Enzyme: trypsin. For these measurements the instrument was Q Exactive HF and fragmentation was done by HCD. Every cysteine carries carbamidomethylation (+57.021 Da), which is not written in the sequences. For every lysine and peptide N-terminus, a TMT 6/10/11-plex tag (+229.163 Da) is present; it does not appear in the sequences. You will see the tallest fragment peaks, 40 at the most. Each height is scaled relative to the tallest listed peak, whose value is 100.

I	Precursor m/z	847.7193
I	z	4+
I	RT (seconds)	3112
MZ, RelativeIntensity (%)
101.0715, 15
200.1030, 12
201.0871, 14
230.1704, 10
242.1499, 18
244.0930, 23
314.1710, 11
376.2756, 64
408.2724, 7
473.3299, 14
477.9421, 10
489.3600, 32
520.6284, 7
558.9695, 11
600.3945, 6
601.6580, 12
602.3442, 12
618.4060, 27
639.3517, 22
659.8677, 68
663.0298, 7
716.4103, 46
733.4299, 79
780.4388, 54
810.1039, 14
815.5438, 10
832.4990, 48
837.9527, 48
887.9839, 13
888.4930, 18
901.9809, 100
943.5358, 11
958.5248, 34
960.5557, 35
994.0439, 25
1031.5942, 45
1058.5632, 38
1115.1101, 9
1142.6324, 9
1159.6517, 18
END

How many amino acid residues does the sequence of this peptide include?
It contains 24 residues.

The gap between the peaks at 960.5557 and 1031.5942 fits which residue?
The gap comes to 71.0385. The residue that fits is alanine (A), residue mass 71.0371.

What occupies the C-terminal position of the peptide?
Lysine [K].

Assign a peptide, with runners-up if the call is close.
- KLDGETTDLQDQIAELQAQVDELK (prob. 99%)

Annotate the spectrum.
376.2756 -> y1; 489.3600 -> y2; 618.4060 -> y3; 733.4299 -> y4; 832.4990 -> y5; 960.5557 -> y6; 1031.5942 -> y7; 1159.6517 -> y8; 815.5438 -> b3; 408.2724 -> b3^2; 659.8677 -> b8^2; 716.4103 -> b9^2; 780.4388 -> b10^2; 837.9527 -> b11^2; 901.9809 -> b12^2; 958.5248 -> b13^2; 994.0439 -> b14^2; 1058.5632 -> b15^2; 1115.1101 -> b16^2; 600.3945 -> y3-H2O; 943.5358 -> y6-NH3; 1142.6324 -> y8-NH3; 200.1030 -> QA internal; 201.0871 -> AE internal; 242.1499 -> LQ internal; 244.0930 -> QD internal; 314.1710 -> IAE internal; 101.0715 -> imm Q; 230.1704 -> intact tag

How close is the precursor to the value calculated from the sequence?
The mass error is +2.7 ppm, as the calculated m/z is 847.7170.

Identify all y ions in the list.
y1, y2, y3, y4, y5, y6, y7 and y8.

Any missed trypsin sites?
The number of missed sites is 1: after K1.

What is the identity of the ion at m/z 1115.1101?
The ion observed at m/z 1115.1101 is b16^2. It represents the first 16 residues (KLDGETTDLQDQIAEL), charge 2+.